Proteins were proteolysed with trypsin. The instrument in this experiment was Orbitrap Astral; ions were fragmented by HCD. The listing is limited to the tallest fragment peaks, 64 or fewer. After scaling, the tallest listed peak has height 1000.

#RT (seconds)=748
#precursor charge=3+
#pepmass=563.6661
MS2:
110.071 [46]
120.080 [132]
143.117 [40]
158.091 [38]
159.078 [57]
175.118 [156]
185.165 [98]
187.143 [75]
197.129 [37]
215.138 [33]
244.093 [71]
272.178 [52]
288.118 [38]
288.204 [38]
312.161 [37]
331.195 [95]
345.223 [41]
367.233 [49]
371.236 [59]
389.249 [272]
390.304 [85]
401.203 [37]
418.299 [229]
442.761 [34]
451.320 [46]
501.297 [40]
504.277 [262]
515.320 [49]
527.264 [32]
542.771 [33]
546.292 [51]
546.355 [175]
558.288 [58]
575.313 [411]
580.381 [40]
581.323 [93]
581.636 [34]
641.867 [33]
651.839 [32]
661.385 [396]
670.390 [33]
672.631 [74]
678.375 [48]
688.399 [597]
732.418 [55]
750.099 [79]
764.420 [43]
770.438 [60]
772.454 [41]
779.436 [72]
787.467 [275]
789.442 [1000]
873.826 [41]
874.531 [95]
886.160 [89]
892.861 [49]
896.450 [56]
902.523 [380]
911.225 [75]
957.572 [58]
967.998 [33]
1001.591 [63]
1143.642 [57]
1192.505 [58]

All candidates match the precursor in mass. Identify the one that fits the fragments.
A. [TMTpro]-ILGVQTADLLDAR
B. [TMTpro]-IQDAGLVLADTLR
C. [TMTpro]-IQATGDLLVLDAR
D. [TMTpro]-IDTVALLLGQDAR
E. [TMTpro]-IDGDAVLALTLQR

Answer B: [TMTpro]-IQDAGLVLADTLR. How many b and y ions match? 2 for A, 16 for B, 4 for C, 2 for D and 2 for E.

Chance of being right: 0.99
Peak assignments: 158.091 -> y1-NH3+, 175.118 -> y1+, 187.143 -> internal TL-CO, 197.129 -> internal TL-H2O, 215.138 -> internal TL, 244.093 -> internal QD, 288.118 -> internal ADT, 288.204 -> y2+, 371.236 -> y3-H2O+, 389.249 -> y3+, 390.304 -> a1+, 401.203 -> internal LADT, 418.299 -> b1+, 504.277 -> y4+, 546.355 -> b2+, 558.288 -> y5-NH3+, 575.313 -> y5+, 661.385 -> b3+, 670.390 -> y6-H2O+, 688.399 -> y6+, 732.418 -> b4+, 770.438 -> y7-NH3+, 787.467 -> y7+, 789.442 -> b5+, 874.531 -> a6+, 902.523 -> b6+, 957.572 -> y9+, 1001.591 -> b7+, 1143.642 -> y11+